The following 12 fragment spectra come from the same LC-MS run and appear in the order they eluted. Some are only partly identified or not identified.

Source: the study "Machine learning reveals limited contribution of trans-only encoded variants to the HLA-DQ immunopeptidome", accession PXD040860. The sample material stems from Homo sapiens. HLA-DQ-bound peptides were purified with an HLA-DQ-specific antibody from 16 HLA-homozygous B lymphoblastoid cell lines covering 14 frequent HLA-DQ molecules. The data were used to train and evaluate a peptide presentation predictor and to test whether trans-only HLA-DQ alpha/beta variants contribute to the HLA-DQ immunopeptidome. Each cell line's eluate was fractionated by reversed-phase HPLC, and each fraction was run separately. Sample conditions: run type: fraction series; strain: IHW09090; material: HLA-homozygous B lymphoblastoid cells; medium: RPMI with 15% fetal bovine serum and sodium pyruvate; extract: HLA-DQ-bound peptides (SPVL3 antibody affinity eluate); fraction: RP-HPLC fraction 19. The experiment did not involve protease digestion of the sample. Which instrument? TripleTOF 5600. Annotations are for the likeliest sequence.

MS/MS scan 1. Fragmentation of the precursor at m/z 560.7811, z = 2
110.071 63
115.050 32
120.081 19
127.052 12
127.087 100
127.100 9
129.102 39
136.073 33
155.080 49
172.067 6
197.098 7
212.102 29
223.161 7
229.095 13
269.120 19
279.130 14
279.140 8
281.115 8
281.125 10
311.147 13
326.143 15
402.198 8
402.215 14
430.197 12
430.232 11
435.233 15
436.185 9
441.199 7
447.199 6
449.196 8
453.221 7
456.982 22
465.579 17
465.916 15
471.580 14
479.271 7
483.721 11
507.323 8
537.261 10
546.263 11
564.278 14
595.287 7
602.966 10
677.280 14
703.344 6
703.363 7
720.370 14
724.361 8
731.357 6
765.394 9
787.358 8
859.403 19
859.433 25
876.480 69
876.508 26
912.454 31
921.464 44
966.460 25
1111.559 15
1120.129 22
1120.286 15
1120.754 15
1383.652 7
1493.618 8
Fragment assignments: none
First choice: not identified

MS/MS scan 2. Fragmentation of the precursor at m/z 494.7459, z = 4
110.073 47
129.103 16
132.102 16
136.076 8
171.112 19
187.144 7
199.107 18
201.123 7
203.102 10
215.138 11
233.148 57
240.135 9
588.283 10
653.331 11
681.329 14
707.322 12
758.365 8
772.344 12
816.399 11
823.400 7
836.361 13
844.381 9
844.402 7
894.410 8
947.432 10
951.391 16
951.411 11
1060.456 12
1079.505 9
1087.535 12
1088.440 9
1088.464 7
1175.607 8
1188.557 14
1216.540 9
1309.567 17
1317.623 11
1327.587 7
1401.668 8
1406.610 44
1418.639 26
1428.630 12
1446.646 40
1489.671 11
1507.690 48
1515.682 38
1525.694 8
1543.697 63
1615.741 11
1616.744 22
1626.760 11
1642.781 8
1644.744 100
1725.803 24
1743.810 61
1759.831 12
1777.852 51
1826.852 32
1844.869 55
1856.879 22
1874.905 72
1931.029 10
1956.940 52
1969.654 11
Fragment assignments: y1 +L (132.102), y2 +T (233.148), y10 (1175.607), y15 (1777.852), y16 +P (1874.905), b2 +TP (199.107), b13 (1507.690), b14 +H (1644.744), b15 +V (1743.810), b16 +T (1844.869), y2-H2O (215.138), y12-H2O (1401.668), y15-H2O (1759.831), y16-H2O (1856.879), b13-H2O (1489.671), b15-H2O (1725.803), b16-H2O (1826.852), a2 (171.112), a14 (1616.744), int(VT) (201.123), Imm-H (110.073), Imm-Y (136.076)
First choice: TPTEKDEYACRVNHVTL
Estimated probability: 0.90
Mods: none
Chemical formula: C84H134N24O29S
Bonds covered: 7 of 16
Source protein: Beta-2-microglobulin (B2M, P61769)
Position in protein: 91-107

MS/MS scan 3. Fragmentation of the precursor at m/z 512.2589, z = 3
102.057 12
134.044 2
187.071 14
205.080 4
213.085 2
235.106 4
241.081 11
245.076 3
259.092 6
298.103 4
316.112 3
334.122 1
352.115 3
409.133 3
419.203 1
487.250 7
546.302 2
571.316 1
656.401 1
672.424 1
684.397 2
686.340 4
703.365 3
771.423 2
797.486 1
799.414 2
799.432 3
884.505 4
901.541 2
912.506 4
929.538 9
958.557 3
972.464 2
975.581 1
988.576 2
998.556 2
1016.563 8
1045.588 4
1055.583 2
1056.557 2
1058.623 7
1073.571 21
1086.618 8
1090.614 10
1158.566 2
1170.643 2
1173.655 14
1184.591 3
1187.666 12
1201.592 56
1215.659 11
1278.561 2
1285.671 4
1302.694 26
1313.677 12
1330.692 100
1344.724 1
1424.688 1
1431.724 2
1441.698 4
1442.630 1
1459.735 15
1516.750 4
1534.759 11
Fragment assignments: y2 +EG (205.080), y3 +E (334.122), b3 +DFR (419.203), b6 +GAR (703.365), b8 +IL (929.538), b9 +S (1016.563), b10 +G (1073.571), b12 +QE (1330.692), b13 +E (1459.735), y2-H2O (187.071), y3-H2O (316.112), b6-NH3 (686.340), b7-NH3 (799.414), b8-NH3 (912.506), b9-H2O (998.556), b10-H2O (1055.583), b10-NH3 (1056.557), b12-NH3 (1313.677), b13-H2O (1441.698), a2 (235.106), a8 (901.541), a10 (1045.588), a12 (1302.694), a13 (1431.724), parent (1534.759), int(EE-H2O) (241.081), int(EE) (259.092)
First choice: DFRGARILSGQEEG
Estimated probability: 0.98
Mods: none
Chemical formula: C64H103N21O23
Bonds covered: 8 of 13
Source protein: Ectonucleoside triphosphate diphosphohydrolase 2 (ENTPD2, Q9Y5L3)
Position in protein: 153-166

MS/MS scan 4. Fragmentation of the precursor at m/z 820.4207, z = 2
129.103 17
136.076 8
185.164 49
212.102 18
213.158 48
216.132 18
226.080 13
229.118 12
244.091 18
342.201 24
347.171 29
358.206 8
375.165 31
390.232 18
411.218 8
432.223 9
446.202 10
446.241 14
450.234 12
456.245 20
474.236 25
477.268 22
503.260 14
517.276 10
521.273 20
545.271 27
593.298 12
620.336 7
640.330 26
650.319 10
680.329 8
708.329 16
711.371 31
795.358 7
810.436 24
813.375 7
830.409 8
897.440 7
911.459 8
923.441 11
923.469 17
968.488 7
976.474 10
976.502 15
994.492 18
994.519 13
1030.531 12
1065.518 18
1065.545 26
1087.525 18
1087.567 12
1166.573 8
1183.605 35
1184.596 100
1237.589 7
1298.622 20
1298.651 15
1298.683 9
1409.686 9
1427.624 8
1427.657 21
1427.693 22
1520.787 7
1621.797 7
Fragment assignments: y4 (390.232), y5 +S (477.268), y6 +Y (640.330), y7 +A (711.371), y8 +V (810.436), y10 +GY (1030.531), y11 +G (1087.525), y12 +P (1184.596), y13 +N (1298.651), y14 +E (1427.693), b2 +LV (213.158), b3 +E (342.201), b4 +N (456.245), b8 (830.409), b15 (1520.787), y12-H2O (1166.573), y14-H2O (1409.686), b6-NH3 (593.298), b7-NH3 (650.319), b8-NH3 (813.375), b9-H2O (911.459), a2 (185.164), int(NP) (212.102), int(VE) (229.118), int(EN) (244.091), int(SKAA) (358.206), int(PGGY) (375.165), int(AYSK) (450.234), int(PGGYV) (474.236), int(PGGYVA) (545.271), Imm-Y (136.076)
First choice: LVENPGGYVAYSKAAT
Estimated probability: 0.99
Mods: none
Chemical formula: C74H114N18O24
Bonds covered: 11 of 15
Source protein: Transferrin receptor protein 1 (TFRC, P02786)
Position in protein: 212-227

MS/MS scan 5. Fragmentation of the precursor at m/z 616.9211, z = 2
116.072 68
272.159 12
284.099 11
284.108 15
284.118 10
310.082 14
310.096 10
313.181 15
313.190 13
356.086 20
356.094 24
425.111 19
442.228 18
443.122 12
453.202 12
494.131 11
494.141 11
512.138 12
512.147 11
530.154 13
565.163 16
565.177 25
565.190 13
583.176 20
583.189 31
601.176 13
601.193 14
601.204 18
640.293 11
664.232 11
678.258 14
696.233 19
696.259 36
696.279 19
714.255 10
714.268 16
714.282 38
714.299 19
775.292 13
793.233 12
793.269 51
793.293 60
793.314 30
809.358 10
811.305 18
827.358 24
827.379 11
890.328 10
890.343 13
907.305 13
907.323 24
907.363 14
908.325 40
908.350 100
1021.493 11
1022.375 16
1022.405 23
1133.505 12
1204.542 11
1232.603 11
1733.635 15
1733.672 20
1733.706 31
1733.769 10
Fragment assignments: none
First choice: unassigned

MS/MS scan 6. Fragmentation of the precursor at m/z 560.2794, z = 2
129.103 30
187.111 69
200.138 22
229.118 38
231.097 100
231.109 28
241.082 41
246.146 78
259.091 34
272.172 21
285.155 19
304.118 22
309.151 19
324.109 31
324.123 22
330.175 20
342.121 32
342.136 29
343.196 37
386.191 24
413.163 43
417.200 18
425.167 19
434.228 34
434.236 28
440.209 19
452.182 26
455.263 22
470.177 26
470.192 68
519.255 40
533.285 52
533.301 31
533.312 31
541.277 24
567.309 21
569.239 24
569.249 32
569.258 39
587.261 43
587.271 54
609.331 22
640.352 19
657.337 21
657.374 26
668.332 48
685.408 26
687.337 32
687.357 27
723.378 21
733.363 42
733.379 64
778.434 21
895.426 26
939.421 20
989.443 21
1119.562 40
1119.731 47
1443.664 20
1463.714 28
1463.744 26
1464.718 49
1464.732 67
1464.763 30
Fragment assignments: none
First choice: no confident match

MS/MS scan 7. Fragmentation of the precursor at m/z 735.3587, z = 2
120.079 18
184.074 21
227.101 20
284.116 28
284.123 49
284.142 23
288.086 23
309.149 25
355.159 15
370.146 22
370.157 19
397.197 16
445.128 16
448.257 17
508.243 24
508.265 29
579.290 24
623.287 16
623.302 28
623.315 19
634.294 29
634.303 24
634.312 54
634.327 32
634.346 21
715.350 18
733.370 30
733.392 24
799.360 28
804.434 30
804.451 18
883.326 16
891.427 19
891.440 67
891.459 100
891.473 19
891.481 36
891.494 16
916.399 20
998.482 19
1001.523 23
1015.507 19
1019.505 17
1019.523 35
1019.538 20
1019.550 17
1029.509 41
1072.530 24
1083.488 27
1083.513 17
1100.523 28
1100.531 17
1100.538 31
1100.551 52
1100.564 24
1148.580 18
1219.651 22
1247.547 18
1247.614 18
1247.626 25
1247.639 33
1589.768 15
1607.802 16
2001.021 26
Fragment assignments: y4 (448.257), y6 +GE (634.312), y7 +V (733.392), y8 +A (804.434), y9 +S (891.459), y11 +GA (1019.505), y12 +E (1148.580), y13(2+) +P (623.302), b5 (508.243), b6 +A (579.290), y11-H2O (1001.523)
First choice: (-17.03)-QLPEGASAVGESSVR
Estimated probability: 0.90
Mods: cyclisation to pyroglutamate on the N-terminus
Chemical formula: C61H100N18O24
Bonds covered: 9 of 14
Source protein: Charged multivesicular body protein 1a (CHMP1A, Q9HD42)
Position in protein: 167-181

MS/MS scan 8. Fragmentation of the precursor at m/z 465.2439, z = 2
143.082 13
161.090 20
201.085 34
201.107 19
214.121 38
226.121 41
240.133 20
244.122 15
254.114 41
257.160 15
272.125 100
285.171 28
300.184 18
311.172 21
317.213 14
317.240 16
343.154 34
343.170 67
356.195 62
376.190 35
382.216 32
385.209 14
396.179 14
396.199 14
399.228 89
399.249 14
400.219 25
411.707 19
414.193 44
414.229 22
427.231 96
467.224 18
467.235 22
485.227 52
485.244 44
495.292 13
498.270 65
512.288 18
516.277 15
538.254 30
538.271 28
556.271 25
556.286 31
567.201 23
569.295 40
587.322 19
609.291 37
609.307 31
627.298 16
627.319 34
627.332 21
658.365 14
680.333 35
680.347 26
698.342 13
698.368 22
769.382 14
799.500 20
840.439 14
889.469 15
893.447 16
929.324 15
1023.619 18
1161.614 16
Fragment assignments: y2 +AA (161.090), b4 (485.244), b5 +A (556.286), b6 +A (627.319), b7 +A (698.368), b8 +A (769.382), b9 +A (840.439), y2-H2O (143.082), y7-H2O (556.271), b4-H2O (467.235), b5-H2O (538.271), b6-H2O (609.307), b7-H2O (680.347), b8-H2O(2+) (376.190), b9-H2O(2+) (411.707)
First choice: RAQEAAAAAA
Estimated probability: 0.60
Alternatives: QERAAAAAAA (confidence 0.25); GGGGGKAAAAAAA (confidence 0.05)
More than one sequence is compatible with the scan.

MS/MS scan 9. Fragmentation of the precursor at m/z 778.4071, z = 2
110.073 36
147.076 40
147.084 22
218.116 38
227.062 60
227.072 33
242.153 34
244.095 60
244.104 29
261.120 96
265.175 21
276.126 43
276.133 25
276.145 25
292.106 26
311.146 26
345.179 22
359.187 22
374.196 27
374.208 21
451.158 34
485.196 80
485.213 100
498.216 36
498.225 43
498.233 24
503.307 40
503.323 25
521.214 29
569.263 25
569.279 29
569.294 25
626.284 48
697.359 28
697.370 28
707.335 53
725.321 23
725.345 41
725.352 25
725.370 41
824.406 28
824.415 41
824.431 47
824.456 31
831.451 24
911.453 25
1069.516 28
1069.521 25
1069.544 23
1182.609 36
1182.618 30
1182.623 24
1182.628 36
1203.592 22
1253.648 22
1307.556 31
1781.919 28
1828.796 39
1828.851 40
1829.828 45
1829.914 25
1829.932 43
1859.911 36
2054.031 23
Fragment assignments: y2 +QN (261.120), y3 +I (374.208), y8 (831.451), b4 (498.216), b5 +A (569.263), b6 +G (626.284), b7 +V (725.345), b8 +V (824.415), b9 +S (911.453), b11 +TG (1069.516), b12 +L (1182.609), y2-NH3 (244.095), b7-H2O (707.335), b10-NH3(2+) (498.233), int(VSTG) (345.179)
First choice: (-17.03)-QEEKAGVVSTGLIQN
Estimated probability: 0.90
Mods: cyclisation to pyroglutamate on the N-terminus
Chemical formula: C66H110N18O25
Bonds covered: 9 of 14

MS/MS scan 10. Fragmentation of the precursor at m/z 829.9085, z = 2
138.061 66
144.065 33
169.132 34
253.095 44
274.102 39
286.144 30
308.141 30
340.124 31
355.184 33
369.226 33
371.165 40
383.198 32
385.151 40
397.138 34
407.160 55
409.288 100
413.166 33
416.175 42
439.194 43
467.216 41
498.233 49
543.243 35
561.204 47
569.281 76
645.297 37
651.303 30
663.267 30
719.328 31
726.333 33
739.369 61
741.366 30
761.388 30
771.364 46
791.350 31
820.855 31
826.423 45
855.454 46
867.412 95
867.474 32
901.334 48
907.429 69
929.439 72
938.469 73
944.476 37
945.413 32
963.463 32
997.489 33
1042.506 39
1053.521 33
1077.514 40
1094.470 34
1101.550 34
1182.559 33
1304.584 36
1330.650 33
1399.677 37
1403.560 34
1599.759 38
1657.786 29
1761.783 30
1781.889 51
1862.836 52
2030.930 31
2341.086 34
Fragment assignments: none
First choice: unassigned

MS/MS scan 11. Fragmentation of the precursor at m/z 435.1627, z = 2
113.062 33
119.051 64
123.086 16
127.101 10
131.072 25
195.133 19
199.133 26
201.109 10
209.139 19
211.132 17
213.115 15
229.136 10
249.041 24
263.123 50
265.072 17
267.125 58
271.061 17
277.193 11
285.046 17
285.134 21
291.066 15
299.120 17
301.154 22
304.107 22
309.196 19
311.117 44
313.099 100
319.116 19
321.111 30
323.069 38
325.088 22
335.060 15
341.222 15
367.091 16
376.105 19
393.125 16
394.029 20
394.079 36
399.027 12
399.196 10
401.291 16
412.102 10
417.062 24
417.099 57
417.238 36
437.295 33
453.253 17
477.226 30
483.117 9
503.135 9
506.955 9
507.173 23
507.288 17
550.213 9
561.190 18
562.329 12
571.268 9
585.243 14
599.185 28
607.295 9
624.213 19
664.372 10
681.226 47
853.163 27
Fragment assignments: none
First choice: unidentified

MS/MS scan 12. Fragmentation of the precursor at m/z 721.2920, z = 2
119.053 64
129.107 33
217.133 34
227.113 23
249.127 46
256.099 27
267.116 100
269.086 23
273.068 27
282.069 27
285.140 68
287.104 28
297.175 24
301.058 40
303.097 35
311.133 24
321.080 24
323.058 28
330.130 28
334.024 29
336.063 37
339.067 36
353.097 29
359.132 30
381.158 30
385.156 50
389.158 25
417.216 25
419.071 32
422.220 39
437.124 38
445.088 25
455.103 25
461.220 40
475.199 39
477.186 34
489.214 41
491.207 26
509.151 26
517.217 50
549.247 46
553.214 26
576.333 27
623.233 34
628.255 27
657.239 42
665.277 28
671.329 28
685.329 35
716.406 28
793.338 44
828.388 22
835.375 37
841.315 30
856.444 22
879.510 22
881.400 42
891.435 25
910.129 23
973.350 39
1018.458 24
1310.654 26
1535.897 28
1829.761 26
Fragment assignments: none
First choice: no confident match